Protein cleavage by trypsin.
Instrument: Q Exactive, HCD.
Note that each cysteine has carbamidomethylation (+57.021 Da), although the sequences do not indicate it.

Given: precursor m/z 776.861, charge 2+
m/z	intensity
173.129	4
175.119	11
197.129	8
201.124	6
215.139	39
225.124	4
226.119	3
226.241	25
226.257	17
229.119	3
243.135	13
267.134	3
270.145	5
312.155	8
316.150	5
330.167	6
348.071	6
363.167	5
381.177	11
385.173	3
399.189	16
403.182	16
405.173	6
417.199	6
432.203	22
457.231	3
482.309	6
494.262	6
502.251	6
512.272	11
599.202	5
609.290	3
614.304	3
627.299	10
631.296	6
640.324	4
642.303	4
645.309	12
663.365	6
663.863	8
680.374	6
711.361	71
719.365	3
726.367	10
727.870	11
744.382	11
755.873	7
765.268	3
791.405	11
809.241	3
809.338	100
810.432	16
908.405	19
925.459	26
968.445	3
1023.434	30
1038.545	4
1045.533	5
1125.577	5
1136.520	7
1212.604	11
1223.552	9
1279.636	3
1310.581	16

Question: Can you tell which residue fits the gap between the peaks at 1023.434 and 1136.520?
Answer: Gap of 113.086 observed, consistent with residue mass 113.084 for leucine or isoleucine (L/I).

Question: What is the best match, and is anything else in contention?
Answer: EISSLDVPLS[+79.9663]PCR
Est. probability: 99%

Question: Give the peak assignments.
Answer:
* 175.119 = y1
* 432.203 = y3
* 599.202 = y4
* 809.338 = y6
* 405.173 = y6^2
* 908.405 = y7
* 1023.434 = y8
* 1136.520 = y9
* 1223.552 = y10
* 1310.581 = y11
* 243.135 = b2
* 330.167 = b3
* 417.199 = b4
* 645.309 = b6
* 744.382 = b7
* 614.304 = y5-H3PO4
* 711.361 = y6-H3PO4
* 810.432 = y7-H3PO4
* 925.459 = y8-H3PO4
* 1038.545 = y9-H3PO4
* 1125.577 = y10-H3PO4
* 1212.604 = y11-H3PO4
* 225.124 = b2-H2O
* 312.155 = b3-H2O
* 399.189 = b4-H2O
* 512.272 = b5-H2O
* 627.299 = b6-H2O
* 726.367 = b7-H2O
* 215.139 = a2
* 727.870 = precursor-H3PO4^2
* 173.129 = internal IS-CO
* 197.129 = internal VP
* 201.124 = internal IS
* 229.119 = internal LD
* 316.150 = internal SLD
* 403.182 = internal SSLD

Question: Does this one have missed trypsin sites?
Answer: No missed sites.

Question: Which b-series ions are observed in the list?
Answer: b2, b3, b4, b6 and b7.

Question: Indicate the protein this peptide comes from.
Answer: Symplekin (AXX17_At1g27980, A0A178WK22), residues 632 to 644; the same sequence is also encoded elsewhere (other genes: 6).

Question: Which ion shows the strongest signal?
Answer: The identity of the m/z 809.338 peak is y6: the last 6 residues (PLSPCR), charge 1+.